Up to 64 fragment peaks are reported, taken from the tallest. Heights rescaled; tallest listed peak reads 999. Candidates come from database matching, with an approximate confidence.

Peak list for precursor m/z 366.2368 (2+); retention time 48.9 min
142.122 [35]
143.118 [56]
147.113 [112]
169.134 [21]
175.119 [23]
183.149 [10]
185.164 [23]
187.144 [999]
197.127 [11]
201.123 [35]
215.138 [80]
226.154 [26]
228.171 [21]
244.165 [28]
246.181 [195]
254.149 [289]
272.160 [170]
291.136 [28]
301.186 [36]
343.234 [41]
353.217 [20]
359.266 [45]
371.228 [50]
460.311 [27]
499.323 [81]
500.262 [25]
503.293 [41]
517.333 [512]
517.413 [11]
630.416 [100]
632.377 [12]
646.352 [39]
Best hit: TLGTIVK [50%]; else TIGVITK [45%]
More than one sequence is compatible with the scan.
Neutral mass: 730.459 Da
Ion assignments, assuming the first:
142.122 [35] <n/a>
143.118 [56] <n/a>
147.113 [112] <y1>
169.134 [21] <n/a>
175.119 [23] <n/a>
183.149 [10] <n/a>
185.164 [23] <n/a>
187.144 [999] <a2>
197.127 [11] <b2-H2O>
201.123 [35] <n/a>
215.138 [80] <b2>
226.154 [26] <n/a>
228.171 [21] <y2-H2O>
244.165 [28] <a3>
246.181 [195] <y2>
254.149 [289] <b3-H2O>
272.160 [170] <b3>
291.136 [28] <n/a>
301.186 [36] <n/a>
343.234 [41] <n/a>
353.217 [20] <n/a>
359.266 [45] <y3>
371.228 [50] <GTIV internal>
460.311 [27] <y4>
499.323 [81] <y5-H2O>
500.262 [25] <n/a>
503.293 [41] <n/a>
517.333 [512] <y5>
517.413 [11] <n/a>
630.416 [100] <y6>
632.377 [12] <n/a>
646.352 [39] <n/a>

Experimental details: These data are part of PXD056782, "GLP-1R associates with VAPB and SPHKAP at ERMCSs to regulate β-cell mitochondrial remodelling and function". In terms of species, the sample is from Rattus norvegicus. Experimental condition: material: beta cell line (insulinoma cells); extract: anti-FLAG co-immunoprecipitate, on-bead tryptic digest. Proteins were cut into peptides with trypsin. Instrument: Q Exactive; fragmentation: HCD.